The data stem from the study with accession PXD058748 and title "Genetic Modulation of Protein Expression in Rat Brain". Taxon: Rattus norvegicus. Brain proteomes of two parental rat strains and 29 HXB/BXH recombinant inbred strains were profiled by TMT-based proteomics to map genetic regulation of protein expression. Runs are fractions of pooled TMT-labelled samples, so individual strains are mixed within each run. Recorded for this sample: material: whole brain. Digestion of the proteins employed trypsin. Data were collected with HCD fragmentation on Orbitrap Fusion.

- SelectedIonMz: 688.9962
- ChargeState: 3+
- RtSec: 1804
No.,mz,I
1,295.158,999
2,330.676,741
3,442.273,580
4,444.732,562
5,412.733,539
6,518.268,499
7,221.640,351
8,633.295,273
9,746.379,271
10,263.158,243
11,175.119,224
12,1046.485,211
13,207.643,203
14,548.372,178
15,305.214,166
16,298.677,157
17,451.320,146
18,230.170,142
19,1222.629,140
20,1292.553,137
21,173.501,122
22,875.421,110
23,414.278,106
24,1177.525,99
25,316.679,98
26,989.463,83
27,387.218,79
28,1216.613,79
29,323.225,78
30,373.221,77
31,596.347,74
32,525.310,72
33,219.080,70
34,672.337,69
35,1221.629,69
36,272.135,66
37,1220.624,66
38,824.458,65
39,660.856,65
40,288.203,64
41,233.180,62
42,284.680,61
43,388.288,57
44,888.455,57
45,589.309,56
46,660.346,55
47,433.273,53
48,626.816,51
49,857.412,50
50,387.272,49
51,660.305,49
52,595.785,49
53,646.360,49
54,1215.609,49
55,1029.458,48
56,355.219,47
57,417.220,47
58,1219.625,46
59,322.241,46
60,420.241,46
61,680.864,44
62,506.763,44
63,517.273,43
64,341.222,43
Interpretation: [+304.2071]-HM[+15.9949]ALDMGNEIDTQNR
Conf.: very strong, 99%
Elemental formula: C77[13C]7H138N24[15N]2O30S2
Calculated mass: 2063.9689 Da
Precursor error: -1.0 ppm
Matched intensity: 65%
Source protein: Synaptosomal-associated protein 25 (Snap25, P60881)
Peak annotations: b(2)++ (295.158), b(3)++ (330.676), b(1) (442.273), b(5)++ (444.732), y(4) (518.268), b(1)++ (221.640), y(5) (633.295), y(6) (746.379), y(1) (175.119), y(9) (1046.485), intact tag (305.214), y(11) (1292.553), y(7) (875.421), a(1) (414.278), y(10) (1177.525), y(8) (989.463), b(4)++ (387.218), b(3)-CH4SO (596.347), b(2)-CH4SO (525.310), internal-M[+15.9949]A (219.080), y(2)-NH3 (272.135), b(5)-CH4SO (824.458), b(5) (888.455), b(2) (589.309), b(3) (660.346), y(7)-H2O (857.412), b(9)++ (660.305), b(8)++ (595.785), y(9)-NH3 (1029.458), y(3) (417.220)